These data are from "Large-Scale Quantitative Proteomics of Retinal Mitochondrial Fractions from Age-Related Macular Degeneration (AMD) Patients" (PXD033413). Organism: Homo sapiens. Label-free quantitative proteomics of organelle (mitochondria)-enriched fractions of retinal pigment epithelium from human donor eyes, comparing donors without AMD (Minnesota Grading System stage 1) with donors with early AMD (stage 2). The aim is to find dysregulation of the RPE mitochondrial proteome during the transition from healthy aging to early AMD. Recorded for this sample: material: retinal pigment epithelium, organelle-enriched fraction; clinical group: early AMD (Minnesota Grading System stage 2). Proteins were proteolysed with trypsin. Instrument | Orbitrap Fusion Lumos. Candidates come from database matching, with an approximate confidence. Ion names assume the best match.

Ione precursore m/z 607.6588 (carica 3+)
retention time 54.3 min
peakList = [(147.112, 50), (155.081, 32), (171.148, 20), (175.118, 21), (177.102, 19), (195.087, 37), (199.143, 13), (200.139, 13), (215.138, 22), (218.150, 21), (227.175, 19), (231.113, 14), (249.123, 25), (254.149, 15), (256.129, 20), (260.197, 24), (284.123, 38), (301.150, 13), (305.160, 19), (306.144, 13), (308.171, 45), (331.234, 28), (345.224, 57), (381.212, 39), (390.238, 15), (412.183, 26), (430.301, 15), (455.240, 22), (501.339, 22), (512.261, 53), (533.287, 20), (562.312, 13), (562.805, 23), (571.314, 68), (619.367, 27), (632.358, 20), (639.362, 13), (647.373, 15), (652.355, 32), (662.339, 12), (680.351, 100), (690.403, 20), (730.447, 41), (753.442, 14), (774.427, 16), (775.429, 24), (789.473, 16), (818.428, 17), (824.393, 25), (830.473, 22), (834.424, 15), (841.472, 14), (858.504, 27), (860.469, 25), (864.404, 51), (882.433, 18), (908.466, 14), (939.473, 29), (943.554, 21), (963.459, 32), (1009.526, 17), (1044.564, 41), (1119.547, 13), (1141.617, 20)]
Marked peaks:
  147.112 y1
  260.197 y2
  331.234 y3
  430.301 y4
  501.339 y5
  730.447 y7
  858.504 y8
  1044.564 y10
  1141.617 y11
  571.314 y11^2+
  195.087 b2
  308.171 b3
  455.240 b4
  512.261 b5
  305.160 b6^2+
  680.351 b7
  834.424 b9
  963.459 b10
  841.472 y8-NH3
  562.312 y11-H2O^2+
  562.805 y11-NH3^2+
  662.339 b7-H2O
  652.355 a7
  155.081 GP internal
  284.123 PGE internal
  301.150 TQA internal
  412.183 PGEQ internal
Possible sequences:
1. GHLFGPAPGEQTQAVAIK (prob. 99%)
Formula: C82H129N23O24 | Intensity explained: 53% | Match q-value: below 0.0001 | Taxon: Homo sapiens | Neutral mass: 1819.955 Da | Stretches of unproven order: G1-H2, T12-Q13